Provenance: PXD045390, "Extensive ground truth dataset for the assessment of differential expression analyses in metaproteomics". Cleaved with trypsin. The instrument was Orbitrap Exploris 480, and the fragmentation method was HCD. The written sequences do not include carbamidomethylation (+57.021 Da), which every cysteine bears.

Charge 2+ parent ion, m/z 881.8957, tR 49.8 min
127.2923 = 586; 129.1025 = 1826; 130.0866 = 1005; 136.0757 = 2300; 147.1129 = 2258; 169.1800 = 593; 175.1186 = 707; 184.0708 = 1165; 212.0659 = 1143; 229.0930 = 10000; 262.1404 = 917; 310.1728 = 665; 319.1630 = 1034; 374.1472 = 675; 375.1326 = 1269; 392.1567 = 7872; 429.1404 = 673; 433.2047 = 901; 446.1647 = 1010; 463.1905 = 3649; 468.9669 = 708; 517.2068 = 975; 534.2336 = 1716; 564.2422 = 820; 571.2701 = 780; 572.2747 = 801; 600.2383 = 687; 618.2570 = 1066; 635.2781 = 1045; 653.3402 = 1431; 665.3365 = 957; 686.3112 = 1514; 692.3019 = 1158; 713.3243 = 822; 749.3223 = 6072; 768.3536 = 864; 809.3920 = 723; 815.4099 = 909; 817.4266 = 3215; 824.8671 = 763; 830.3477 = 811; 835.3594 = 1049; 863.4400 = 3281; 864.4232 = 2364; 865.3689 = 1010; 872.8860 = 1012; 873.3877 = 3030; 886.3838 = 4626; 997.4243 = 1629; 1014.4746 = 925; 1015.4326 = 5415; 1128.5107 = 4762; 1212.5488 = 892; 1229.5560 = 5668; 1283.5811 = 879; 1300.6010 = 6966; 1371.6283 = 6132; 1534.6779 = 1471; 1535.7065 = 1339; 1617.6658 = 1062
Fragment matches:
129.1025 → y1-H2O
130.0866 → y1-NH3
136.0757 → imm Y
147.1129 → y1
212.0659 → b2-NH3
229.0930 → b2
262.1404 → y2
319.1630 → y3
374.1472 → b3-H2O
375.1326 → b3-NH3
392.1567 → b3
433.2047 → y4
446.1647 → b4-NH3
463.1905 → b4
517.2068 → b5-NH3
534.2336 → b5
564.2422 → y5
618.2570 → b6-NH3
635.2781 → b6
686.3112 → y14^2
692.3019 → y7
749.3223 → y8
824.8671 → y16^2
872.8860 → precursor-H2O^2
873.3877 → precursor-NH3^2
886.3838 → y9
997.4243 → b9-NH3
1014.4746 → b9
1015.4326 → y10
1128.5107 → b11
1212.5488 → y12-NH3
1229.5560 → y12
1283.5811 → y13-NH3
1300.6010 → y13
1371.6283 → y14
1534.6779 → y15
Potential peptides:
1) NNYAATIEHGGAMNGDK 99%
Molecular formula: C72H111N23O27S
Monoisotopic mass: 1761.7740 Da
Intensity explained: 78%
Protein: Extracellular solute-binding protein (RL0639, Q1MLM0)
Taxon: Rhizobium johnstonii
Neutral mass: 1761.777 Da